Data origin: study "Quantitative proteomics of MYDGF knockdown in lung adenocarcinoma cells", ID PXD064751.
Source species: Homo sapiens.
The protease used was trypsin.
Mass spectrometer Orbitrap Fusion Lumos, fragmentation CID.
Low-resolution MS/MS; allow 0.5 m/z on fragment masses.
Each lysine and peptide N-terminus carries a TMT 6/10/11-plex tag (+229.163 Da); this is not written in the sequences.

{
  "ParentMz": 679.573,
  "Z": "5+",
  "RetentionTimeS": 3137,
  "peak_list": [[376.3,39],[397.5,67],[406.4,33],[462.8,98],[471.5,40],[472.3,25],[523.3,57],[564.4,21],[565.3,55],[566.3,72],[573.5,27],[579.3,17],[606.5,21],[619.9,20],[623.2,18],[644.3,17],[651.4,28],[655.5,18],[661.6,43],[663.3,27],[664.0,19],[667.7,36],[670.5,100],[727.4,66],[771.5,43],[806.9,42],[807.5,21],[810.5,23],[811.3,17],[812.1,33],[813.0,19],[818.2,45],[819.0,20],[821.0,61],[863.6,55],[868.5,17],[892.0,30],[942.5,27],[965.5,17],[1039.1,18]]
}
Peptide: TGPAATTLPDGAAAESLVESSEVAVIGFFK
Match probability: 0.90
Monoisotopic mass: 3392.8121 Da
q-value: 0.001
Source protein: Protein disulfide-isomerase (P4HB, P07237)
Measured neutral mass: 3392.829 Da
Order not shown by the fragments: T1-L8, P9-G11, A12-S16, L17-V18, E19-S20, E22-I26
Peak labels: y1 = 376.3, y2 = 523.3, y3 = 670.5, y4 = 727.4, y9(2+) = 619.9, y10(2+) = 663.3, y12(2+) = 771.5, b8 = 942.5, b11(2+) = 606.5, b16(2+) = 821.0, b16-18(2+) = 812.1